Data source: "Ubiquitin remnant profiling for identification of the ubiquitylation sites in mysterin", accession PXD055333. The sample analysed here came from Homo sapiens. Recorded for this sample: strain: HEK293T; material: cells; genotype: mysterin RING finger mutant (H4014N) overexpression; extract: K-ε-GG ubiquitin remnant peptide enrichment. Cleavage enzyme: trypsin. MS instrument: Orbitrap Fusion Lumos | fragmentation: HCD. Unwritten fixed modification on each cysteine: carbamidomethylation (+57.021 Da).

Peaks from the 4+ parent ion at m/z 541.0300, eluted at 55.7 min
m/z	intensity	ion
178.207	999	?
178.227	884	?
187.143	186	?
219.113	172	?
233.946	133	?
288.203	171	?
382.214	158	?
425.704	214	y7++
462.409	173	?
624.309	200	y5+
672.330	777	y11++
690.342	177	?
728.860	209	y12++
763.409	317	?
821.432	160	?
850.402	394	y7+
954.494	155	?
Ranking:
1) MFK(+114.04)ALIGK(+114.04)GHPEFSTNR (prob. 40%)
Measured neutral mass: 2160.091 Da